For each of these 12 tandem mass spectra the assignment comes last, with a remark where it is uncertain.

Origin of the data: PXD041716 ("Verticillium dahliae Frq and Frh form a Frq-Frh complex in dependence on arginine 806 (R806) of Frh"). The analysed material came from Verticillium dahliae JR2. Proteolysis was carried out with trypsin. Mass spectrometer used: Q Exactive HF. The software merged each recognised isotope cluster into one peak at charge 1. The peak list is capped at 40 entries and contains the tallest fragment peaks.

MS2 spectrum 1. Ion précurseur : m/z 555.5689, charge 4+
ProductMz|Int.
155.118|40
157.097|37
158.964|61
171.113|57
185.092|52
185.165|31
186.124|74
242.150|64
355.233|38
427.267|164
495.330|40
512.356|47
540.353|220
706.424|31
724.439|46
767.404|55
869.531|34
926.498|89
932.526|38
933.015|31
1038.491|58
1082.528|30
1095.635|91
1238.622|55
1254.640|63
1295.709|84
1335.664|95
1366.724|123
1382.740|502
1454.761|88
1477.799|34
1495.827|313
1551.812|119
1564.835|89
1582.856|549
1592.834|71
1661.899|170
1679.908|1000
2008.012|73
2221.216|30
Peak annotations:
int. PS-CO: 157.097
int. AV: 171.113
int. PS: 185.092
b1: 186.124
int. AVA: 242.150
int. AVAI: 355.233
b4: 427.267
a5: 512.356
b5: 540.353
b7-H2O: 706.424
b7: 724.439
y7: 869.531
y17^2: 932.526
y9: 1095.635
y11: 1295.709
y12: 1382.740
y13: 1495.827
y14-H2O: 1564.835
y14: 1582.856
y15-H2O: 1661.899
y15: 1679.908
Call: [+57.0215]-KAVAIPSISAEPERRPDVVK
Chance of being right: 85%
Other possibilities: other 15%
Calculated monoisotopic mass: 2218.2434 Da
Precursor mass error: +1.4 ppm
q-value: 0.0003
Residues the ladder does not order: A2-V3, A10-E11, P12-E13, R14-K20

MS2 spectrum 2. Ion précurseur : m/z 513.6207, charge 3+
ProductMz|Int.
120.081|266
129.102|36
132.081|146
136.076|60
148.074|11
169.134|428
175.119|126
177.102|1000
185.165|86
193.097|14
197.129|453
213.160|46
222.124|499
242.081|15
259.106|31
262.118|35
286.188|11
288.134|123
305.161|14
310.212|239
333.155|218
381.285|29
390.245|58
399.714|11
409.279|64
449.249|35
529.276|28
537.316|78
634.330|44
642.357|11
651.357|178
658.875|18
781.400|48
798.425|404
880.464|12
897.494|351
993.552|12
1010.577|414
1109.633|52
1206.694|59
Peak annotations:
F immonium: 120.081
int. PV-CO: 169.134
y1: 175.119
a1: 177.102
int. VI-CO: 185.165
int. PV: 197.129
int. VI: 213.160
int. FN: 262.118
y2-NH3: 286.188
a2: 305.161
int. PVI: 310.212
b2: 333.155
y3: 390.245
y6^2: 399.714
int. PVIV: 409.279
y7^2: 449.249
b4: 529.276
y4: 537.316
y5-NH3: 634.330
b5: 642.357
y5: 651.357
y11-H2O^2: 658.875
y6-NH3: 781.400
y6: 798.425
y7-NH3: 880.464
y7: 897.494
y8-NH3: 993.552
y8: 1010.577
y9: 1109.633
y10: 1206.694
Call: [+57.0215]-FQPVIVFNFSKR
Chance of being right: 70%
Other possibilities: other 30%

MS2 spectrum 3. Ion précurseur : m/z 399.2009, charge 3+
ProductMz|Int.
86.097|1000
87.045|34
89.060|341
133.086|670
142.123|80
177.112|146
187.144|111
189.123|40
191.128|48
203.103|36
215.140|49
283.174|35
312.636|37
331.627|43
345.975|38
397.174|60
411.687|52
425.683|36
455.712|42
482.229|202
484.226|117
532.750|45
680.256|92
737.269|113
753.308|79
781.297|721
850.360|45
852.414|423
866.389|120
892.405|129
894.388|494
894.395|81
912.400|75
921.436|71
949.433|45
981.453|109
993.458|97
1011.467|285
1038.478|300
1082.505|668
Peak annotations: -
Call: no confident match

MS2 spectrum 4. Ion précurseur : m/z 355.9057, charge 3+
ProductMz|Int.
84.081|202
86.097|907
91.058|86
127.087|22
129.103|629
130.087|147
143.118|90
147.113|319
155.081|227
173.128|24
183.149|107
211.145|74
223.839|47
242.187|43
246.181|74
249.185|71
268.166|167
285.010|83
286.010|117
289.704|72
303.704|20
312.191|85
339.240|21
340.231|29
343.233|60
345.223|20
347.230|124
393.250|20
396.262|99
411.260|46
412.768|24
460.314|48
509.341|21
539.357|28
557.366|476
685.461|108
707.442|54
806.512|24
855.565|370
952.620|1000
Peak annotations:
K-NH3 immonium: 84.081
L/I immonium: 86.097
int. PG-CO: 127.087
y1-H2O: 129.103
y1-NH3: 130.087
y1: 147.113
int. PG: 155.081
a2: 183.149
b2: 211.145
int. LK: 242.187
y2: 246.181
b3: 268.166
b6^2: 303.704
int. PLT: 312.191
int. LKP: 339.240
y6^2: 343.233
y3: 347.230
int. PGLK: 396.262
int. PLTV: 411.260
y4: 460.314
b5: 509.341
y5-H2O: 539.357
y5: 557.366
y6: 685.461
y8: 855.565
y9: 952.620
Call: LPGLKPLTVK
Chance of being right: 99%
Other possibilities: none
Calculated monoisotopic mass: 1064.6958 Da
Precursor mass error: -0.5 ppm
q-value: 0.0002
Termini: one end was not made by the enzyme
Residues the ladder does not order: none

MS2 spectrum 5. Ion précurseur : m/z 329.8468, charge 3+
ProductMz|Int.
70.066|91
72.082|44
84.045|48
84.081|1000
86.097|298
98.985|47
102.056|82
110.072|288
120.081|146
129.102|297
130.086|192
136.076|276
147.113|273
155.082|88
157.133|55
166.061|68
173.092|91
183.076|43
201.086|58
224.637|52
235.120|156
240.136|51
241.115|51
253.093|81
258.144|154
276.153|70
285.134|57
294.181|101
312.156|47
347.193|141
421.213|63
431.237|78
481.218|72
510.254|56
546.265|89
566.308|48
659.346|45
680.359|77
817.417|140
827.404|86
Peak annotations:
E-H2O immonium: 84.045
K-NH3 immonium: 84.081
L/I immonium: 86.097
E immonium: 102.056
H immonium: 110.072
F immonium: 120.081
y1-H2O: 129.102
y1-NH3: 130.086
y1: 147.113
b2-H2O: 240.136
b2-NH3: 241.115
b2: 258.144
y2: 294.181
b3-NH3: 312.156
b7^2: 421.213
y3: 431.237
y4: 546.265
y5: 659.346
Call: KEALDHFK
Chance of being right: 99%
Other possibilities: none
Calculated monoisotopic mass: 986.5185 Da
Precursor mass error: +0.0 ppm
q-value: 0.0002
Termini: one end was not made by the enzyme
Residues the ladder does not order: K1-E2

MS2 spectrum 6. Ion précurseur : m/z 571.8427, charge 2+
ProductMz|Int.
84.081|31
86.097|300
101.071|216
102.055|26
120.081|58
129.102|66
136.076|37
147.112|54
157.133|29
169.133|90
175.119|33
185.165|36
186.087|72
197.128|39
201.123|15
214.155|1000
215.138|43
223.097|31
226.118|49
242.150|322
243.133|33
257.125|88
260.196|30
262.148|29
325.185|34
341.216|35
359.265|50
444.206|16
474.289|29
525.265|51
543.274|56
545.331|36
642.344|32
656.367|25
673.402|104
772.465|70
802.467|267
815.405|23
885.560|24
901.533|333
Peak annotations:
K-NH3 immonium: 84.081
L/I immonium: 86.097
a1: 101.071
y1-H2O: 129.102
y1: 147.112
int. SL: 201.123
a2: 214.155
b2: 242.150
y2: 260.196
b3: 341.216
y3: 359.265
y4: 474.289
y8: 802.467
y9: 901.533
Call: [+57.0215]-AIVGASLDVIK
Chance of being right: 70%
Other possibilities: other 30%

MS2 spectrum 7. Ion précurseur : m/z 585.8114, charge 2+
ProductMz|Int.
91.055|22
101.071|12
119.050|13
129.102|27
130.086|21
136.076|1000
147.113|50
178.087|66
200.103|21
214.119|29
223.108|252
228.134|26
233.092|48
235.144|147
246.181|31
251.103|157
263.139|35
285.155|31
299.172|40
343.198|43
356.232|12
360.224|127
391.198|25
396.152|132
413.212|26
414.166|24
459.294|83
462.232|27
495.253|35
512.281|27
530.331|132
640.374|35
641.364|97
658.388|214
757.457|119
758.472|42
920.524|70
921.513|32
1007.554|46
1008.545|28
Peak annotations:
Q immonium: 101.071
y1-H2O: 129.102
y1-NH3: 130.086
Y immonium: 136.076
y1: 147.113
int. QA: 200.103
int. VN: 214.119
a2: 223.108
int. VQ: 228.134
b2-H2O: 233.092
int. YV-CO: 235.144
y2: 246.181
b2: 251.103
int. YV: 263.139
int. AVN: 285.155
int. VQA: 299.172
y3-NH3: 343.198
y3: 360.224
int. YVQ: 391.198
b3-H2O: 396.152
int. QAVN: 413.212
b3: 414.166
y4: 459.294
int. YVQA: 462.232
y5: 530.331
y6-NH3: 641.364
y6: 658.388
y7: 757.457
y8: 920.524
y9: 1007.554
Call: YSYVQAVNVK
Chance of being right: 99%
Other possibilities: none
Calculated monoisotopic mass: 1169.6081 Da
Precursor mass error: +0.1 ppm
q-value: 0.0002
Termini: one end was not made by the enzyme
Residues the ladder does not order: none

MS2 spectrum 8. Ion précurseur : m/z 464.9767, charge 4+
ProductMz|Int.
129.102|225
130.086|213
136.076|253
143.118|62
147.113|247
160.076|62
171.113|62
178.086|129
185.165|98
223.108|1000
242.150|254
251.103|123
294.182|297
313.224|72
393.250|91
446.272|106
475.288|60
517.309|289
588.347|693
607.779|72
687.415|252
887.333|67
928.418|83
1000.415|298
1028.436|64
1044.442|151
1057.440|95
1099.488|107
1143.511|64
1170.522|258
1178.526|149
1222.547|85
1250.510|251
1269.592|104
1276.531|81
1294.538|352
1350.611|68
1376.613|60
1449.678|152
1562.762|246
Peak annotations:
y1-H2O: 129.102
y1-NH3: 130.086
Y immonium: 136.076
y1: 147.113
a2: 223.108
b2: 251.103
y2: 294.182
y3: 393.250
b12-H2O: 1276.531
b12: 1294.538
Call: SYIVGHTPSQADVAVFK, carrying a calcium ion in place of two protons (+37.947 Da) at an undetermined site
Chance of being right: 40%
Other possibilities: other 60%

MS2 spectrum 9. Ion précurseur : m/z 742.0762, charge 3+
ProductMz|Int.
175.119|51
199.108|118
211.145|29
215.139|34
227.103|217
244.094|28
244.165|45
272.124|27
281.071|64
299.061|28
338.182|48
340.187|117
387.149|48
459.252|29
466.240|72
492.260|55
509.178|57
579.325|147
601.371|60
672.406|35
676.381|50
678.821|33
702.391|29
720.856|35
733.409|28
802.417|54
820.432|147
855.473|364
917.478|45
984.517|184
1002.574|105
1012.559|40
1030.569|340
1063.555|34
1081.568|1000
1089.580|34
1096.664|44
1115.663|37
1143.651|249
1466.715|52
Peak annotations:
y1: 175.119
int. PE-CO: 199.108
int. PL: 211.145
b2: 215.139
int. PE: 227.103
y2: 338.182
int. LPE: 340.187
y3: 466.240
int. PLHGS: 492.260
y4: 579.325
b6: 676.381
b8-H2O: 802.417
b8: 820.432
y6: 855.473
b9: 917.478
y7: 984.517
a10: 1002.574
b10-H2O: 1012.559
b10: 1030.569
y8-H2O: 1063.555
y8: 1081.568
a11: 1115.663
b11: 1143.651
Call: LTNPLHGSPLLPELYLQYR
Chance of being right: 99%
Other possibilities: none
Calculated monoisotopic mass: 2223.2052 Da
Precursor mass error: +0.7 ppm
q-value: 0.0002
Termini: one end was not made by the enzyme
Residues the ladder does not order: L1-T2, N3-H6, G7-S8, L14-Y15

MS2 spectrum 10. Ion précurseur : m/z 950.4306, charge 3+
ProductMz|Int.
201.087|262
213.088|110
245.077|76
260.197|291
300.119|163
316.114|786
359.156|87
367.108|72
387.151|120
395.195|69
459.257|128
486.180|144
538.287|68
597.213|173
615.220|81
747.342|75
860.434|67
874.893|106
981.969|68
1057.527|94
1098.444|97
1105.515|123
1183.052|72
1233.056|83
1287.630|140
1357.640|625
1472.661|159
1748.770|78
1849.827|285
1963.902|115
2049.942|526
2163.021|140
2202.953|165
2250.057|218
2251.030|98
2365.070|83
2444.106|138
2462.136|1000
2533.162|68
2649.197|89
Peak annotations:
b2: 201.087
int. PD: 213.088
int. ED: 245.077
y2: 260.197
int. PDS: 300.119
b3: 316.114
a4: 359.156
b4: 387.151
y4: 538.287
y14^2: 874.893
y8: 1057.527
y20^2: 1183.052
y11: 1357.640
y12: 1472.661
y14: 1748.770
y15: 1849.827
y17: 2049.942
y18: 2163.021
y19: 2250.057
y20: 2365.070
y21-H2O: 2444.106
y21: 2462.136
y22: 2533.162
Call: AEDAPDSLSLTFEN[+0.9840]GQDRFSEYDLK at M+1
Chance of being right: 90%
Other possibilities: none
Calculated monoisotopic mass: 2847.2723 Da
Residues the ladder does not order: A1-E2, S9-L10, F12-E13, G15-D17, R18-E21, Y22-D23, L24-K25

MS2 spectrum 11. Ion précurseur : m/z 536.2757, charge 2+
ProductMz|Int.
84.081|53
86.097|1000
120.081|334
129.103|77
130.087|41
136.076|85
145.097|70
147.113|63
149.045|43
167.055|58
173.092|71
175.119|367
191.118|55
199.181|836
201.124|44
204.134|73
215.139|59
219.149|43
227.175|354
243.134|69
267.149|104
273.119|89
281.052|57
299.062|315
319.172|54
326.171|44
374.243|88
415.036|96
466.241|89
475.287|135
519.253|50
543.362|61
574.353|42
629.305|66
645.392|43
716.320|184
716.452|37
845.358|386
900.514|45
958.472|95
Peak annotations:
L/I immonium: 86.097
F immonium: 120.081
Y immonium: 136.076
y1: 175.119
a2: 199.181
int. LE-CO: 215.139
b2: 227.175
int. LE: 243.134
y3: 319.172
y4: 466.241
y5: 629.305
y8: 958.472
Call: ILESYFSGR
Chance of being right: 99%
Other possibilities: none
Calculated monoisotopic mass: 1070.5397 Da
Precursor mass error: -2.6 ppm
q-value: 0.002
Termini: one end was not made by the enzyme
Residues the ladder does not order: E3-S4, S7-G8

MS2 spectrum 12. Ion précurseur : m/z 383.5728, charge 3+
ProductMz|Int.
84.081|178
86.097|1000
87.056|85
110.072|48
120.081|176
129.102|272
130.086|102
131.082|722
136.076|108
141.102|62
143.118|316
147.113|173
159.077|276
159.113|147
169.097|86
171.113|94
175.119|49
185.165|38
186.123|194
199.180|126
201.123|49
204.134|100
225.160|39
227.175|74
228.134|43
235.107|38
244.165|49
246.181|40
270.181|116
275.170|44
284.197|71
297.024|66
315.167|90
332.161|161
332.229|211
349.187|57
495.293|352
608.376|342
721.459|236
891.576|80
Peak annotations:
K-NH3 immonium: 84.081
L/I immonium: 86.097
y1-H2O: 129.102
y1-NH3: 130.086
a2: 131.082
Y immonium: 136.076
int. AV-CO: 143.118
y1: 147.113
b2: 159.077
int. AV: 171.113
int. II-CO: 199.180
int. II: 227.175
int. AVG: 228.134
int. VGI: 270.181
int. GII: 284.197
b4: 315.167
y2: 332.229
int. YK[+57.0215]: 349.187
y3: 495.293
y4: 608.376
y5: 721.459
Call: SAVGIIIYK[+57.0215]K
Chance of being right: 75%
Other possibilities: other 25%